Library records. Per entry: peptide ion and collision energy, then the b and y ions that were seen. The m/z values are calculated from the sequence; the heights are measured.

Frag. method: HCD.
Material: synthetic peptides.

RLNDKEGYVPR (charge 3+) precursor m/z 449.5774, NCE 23
<pre>
[272.172,36%] (y2),
[314.182,7%] (b5(2+)),
[360.687,8%] (y6(2+)),
[371.240,17%] (y3),
[378.704,65%] (b6(2+)),
[384.235,9%] (b3),
[407.214,15%] (b7(2+)),
[424.735,20%] (y7(2+)),
[488.746,6%] (b8(2+)),
[499.262,46%] (b4),
[534.303,14%] (y4),
[538.280,7%] (b9(2+)),
[591.325,100%] (y5),
[595.812,4%] (y10(2+)),
[627.357,37%] (b5),
[720.367,45%] (y6)
</pre>

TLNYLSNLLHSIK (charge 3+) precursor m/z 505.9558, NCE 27
<pre>
[147.113,9%] (y1),
[215.139,28%] (b2),
[347.229,5%] (y3),
[456.269,9%] (y8(2+)),
[484.288,5%] (y4),
[512.811,19%] (y9(2+)),
[594.343,27%] (y10(2+)),
[597.372,5%] (y5),
[651.364,100%] (y11(2+)),
[707.906,12%] (y12(2+)),
[824.499,4%] (y7),
[911.531,25%] (y8),
[1024.615,17%] (y9)
</pre>

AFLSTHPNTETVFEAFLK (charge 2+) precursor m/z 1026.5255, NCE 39
<pre>
[147.113,80%] (y1),
[219.113,100%] (b2),
[260.197,61%] (y2),
[332.197,41%] (b3),
[407.265,30%] (y3),
[419.229,9%] (b4),
[478.302,26%] (y4),
[520.277,5%] (b5),
[600.288,14%] (b11(2+)),
[607.345,7%] (y5),
[657.336,38%] (b6),
[754.413,19%] (y6),
[868.431,9%] (b8),
[969.479,5%] (b9),
[1098.521,15%] (b10),
[1199.569,31%] (b11),
[1298.638,35%] (b12),
[1298.663,35%] (y11),
[1395.715,9%] (y12),
[1445.706,7%] (b13),
[1574.749,7%] (b14),
[1645.786,4%] (b15)
</pre>

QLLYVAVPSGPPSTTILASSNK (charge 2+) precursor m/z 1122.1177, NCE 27
<pre>
[242.150,7%] (b2),
[348.188,1%] (y3),
[355.234,11%] (b3),
[435.220,2%] (y4),
[506.257,2%] (y5),
[518.297,9%] (b4),
[617.366,7%] (b5),
[619.341,4%] (y6),
[688.403,29%] (b6),
[728.886,3%] (y15(2+)),
[778.420,1%] (y16(2+)),
[787.471,18%] (b7),
[833.473,2%] (y8),
[1021.552,1%] (y10),
[1118.605,1%] (y11),
[1215.658,6%] (y12),
[1272.679,5%] (y13),
[1359.711,3%] (y14),
[1456.764,100%] (y15),
[1555.833,7%] (y16),
[1626.870,10%] (y17),
[1725.938,3%] (y18),
[1889.001,2%] (y19)
</pre>

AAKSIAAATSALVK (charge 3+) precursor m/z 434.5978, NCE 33
<pre>
[143.081,40%] (b2),
[147.113,56%] (y1),
[246.181,64%] (y2),
[259.171,3%] (y5(2+)),
[271.176,16%] (b3),
[271.668,7%] (b6(2+)),
[307.187,7%] (b7(2+)),
[309.695,11%] (y6(2+)),
[342.706,3%] (b8(2+)),
[345.213,15%] (y7(2+)),
[358.208,23%] (b4),
[359.265,35%] (y3),
[393.229,3%] (b9(2+)),
[416.250,6%] (y9(2+)),
[430.302,46%] (y4),
[471.293,61%] (b5),
[517.334,95%] (y5),
[542.330,88%] (b6),
[578.340,3%] (b13(2+)),
[580.356,1%] (y12(2+)),
[613.367,59%] (b7),
[618.382,100%] (y6),
[684.404,11%] (b8),
[689.419,48%] (y7),
[760.456,19%] (y8),
[831.493,3%] (y9)
</pre>

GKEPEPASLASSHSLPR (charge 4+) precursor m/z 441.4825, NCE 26
<pre>
[175.119,4%] (y1),
[186.124,14%] (b2),
[271.134,13%] (b5(2+)),
[272.172,11%] (y2),
[305.177,9%] (y5(2+)),
[315.166,15%] (b3),
[319.661,21%] (b6(2+)),
[323.182,4%] (y9(3+)),
[348.693,8%] (y6(2+)),
[355.179,17%] (b7(2+)),
[385.256,6%] (y3),
[392.209,21%] (y7(2+)),
[398.695,6%] (b8(2+)),
[408.223,67%] (y12(3+)),
[412.219,15%] (b4),
[427.728,79%] (y8(2+)),
[472.288,19%] (y4),
[484.270,28%] (y9(2+)),
[527.786,100%] (y10(2+)),
[541.262,43%] (b5),
[563.304,35%] (y11(2+)),
[569.300,1%] (y16(3+)),
[609.347,10%] (y5),
[611.831,35%] (y12(2+)),
[696.379,11%] (y6),
[709.352,6%] (b7),
[783.411,22%] (y7),
[796.384,6%] (b8),
[854.448,21%] (y8),
[967.532,1%] (y9),
[1054.564,1%] (y10)
</pre>

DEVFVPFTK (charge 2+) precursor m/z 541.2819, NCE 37
<pre>
[147.113,8%] (y1),
[245.077,63%] (b2),
[248.160,27%] (y2),
[344.145,7%] (b3),
[395.229,9%] (y3),
[492.282,100%] (y4),
[591.350,16%] (y5),
[738.419,14%] (y6),
[837.487,7%] (y7)
</pre>

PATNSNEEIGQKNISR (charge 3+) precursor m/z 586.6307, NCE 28
<pre>
[169.097,9%] (b2),
[262.151,1%] (y2),
[270.145,3%] (b3),
[401.730,3%] (y7(2+)),
[458.272,7%] (y8(2+)),
[489.278,2%] (y4),
[587.315,100%] (y10(2+)),
[617.373,2%] (y5),
[644.336,3%] (y11(2+)),
[687.852,7%] (y12(2+)),
[744.874,9%] (y13(2+)),
[795.398,35%] (y14(2+)),
[802.453,4%] (y7),
[830.916,15%] (y15(2+)),
[843.348,3%] (b8)
</pre>

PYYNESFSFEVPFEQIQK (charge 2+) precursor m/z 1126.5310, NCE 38
<pre>
[147.113,8%] (y1),
[261.123,100%] (b2),
[275.171,15%] (y2),
[388.255,18%] (y3),
[424.187,23%] (b3),
[516.314,18%] (y4),
[538.230,21%] (b4),
[645.357,12%] (y5),
[667.272,16%] (b5),
[754.304,9%] (b6),
[792.425,4%] (y6),
[889.478,66%] (y7),
[988.546,9%] (y8)
</pre>